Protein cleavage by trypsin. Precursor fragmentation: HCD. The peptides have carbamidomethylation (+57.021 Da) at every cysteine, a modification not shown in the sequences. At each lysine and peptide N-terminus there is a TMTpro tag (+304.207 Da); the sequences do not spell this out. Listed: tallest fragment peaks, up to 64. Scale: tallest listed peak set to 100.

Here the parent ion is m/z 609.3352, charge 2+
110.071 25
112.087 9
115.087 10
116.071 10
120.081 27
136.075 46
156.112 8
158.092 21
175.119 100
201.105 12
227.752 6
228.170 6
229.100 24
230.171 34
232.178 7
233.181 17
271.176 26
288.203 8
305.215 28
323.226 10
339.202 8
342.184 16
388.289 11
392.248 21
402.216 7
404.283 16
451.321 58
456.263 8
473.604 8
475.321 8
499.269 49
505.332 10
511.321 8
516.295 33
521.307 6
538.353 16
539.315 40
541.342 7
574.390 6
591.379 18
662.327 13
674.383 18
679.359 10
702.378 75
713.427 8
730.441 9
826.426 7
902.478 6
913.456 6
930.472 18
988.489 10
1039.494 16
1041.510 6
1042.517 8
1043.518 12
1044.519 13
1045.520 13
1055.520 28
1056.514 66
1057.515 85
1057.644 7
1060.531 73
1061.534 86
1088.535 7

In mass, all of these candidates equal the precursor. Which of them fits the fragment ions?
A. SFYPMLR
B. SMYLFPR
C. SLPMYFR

A fits best.

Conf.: 0.99
Labelled peaks:
112.087: imm. R-NH3
120.081: imm. F
136.075: imm. Y
158.092: y1-NH3+
175.119: y1+
271.176: y2-NH3+
288.203: y2+
305.215: cleaved tag
342.184: int. PML
392.248: b1+
402.216: y3-NH3+
499.269: y4-NH3+
511.321: a2+
516.295: y4+
521.307: b2-H2O+
539.315: b2+
662.327: y5-NH3+
674.383: a3+
679.359: y5+
702.378: b3+
826.426: y6+
902.478: a5+
930.472: b5+